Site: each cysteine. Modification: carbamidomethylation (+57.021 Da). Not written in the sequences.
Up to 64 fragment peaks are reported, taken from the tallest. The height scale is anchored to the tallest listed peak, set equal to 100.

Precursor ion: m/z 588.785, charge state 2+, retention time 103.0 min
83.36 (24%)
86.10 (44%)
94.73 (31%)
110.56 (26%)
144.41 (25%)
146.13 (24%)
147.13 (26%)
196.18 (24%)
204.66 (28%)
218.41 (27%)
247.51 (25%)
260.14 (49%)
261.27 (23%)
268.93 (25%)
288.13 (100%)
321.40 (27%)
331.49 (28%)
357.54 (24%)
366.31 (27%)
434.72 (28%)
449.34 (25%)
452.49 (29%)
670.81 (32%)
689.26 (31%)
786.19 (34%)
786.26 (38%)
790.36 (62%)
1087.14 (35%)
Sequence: TWVPWMNSR, very likely
Modified residues: none; Calculated mass: 1175.5546 Da; Explained intensity: 23%; Cleavages seen: 2 of 8; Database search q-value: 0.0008; Protein's organism: Sparus aurata; Precursor neutral mass: 1175.555 Da; Stretches of unproven order: T1-W2, P4-R9
Peak labels: 790.36 (y6) | 288.13 (b2) | 260.14 (a2)

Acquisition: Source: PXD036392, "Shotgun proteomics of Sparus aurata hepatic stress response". Taxon: Sparus aurata. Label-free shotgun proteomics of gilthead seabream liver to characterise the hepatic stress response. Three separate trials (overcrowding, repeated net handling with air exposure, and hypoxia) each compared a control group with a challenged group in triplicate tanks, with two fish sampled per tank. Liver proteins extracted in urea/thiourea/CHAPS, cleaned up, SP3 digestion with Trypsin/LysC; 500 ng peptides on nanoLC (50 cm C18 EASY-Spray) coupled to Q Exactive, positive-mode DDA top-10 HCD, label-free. Cleaved with trypsin. Instrument: Q Exactive.